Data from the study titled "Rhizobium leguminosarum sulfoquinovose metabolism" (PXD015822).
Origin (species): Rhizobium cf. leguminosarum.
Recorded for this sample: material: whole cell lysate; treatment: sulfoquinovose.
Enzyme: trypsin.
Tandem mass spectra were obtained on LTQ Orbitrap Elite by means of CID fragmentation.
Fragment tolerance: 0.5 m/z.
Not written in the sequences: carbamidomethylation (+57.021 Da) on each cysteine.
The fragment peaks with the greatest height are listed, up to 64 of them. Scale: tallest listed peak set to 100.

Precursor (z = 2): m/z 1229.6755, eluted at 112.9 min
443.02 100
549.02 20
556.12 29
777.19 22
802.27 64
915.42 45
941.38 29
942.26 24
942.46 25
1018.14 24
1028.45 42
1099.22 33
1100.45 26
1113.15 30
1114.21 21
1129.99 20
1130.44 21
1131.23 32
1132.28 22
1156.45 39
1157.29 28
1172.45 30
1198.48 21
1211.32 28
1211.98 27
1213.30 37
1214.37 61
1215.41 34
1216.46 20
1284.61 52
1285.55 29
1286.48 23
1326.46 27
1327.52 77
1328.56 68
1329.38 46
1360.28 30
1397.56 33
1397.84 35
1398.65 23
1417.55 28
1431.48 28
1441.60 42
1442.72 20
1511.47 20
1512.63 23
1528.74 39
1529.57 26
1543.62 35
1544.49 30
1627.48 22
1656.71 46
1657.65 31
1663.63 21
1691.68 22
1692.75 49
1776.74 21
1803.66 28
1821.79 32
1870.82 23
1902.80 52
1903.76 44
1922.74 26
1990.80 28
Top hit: [-17.0265]-QKPVTTEYMLQQIIFVIPQAK
Est. probability: 99%
Also possible: none in contention
Theoretical neutral mass: 2457.3342 Da; Precursor error: +0.9 ppm; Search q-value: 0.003; Measured neutral mass: 2457.336 Da
Peak labels: y4 = 443.02; y5 = 556.12; y7 = 802.27; y8 = 915.42; y9 = 1028.45; y10 = 1156.45; y10 13C = 1157.29; y11 = 1284.61; y11 13C = 1285.55; y12 = 1397.84; y12 13C = 1398.65; y13 = 1528.74; y13 13C = 1529.57; b13 = 1543.62; b13 13C = 1544.49; b14 = 1656.71; b14 13C = 1657.65; y14 = 1691.68; b16 = 1902.80; b16 13C = 1903.76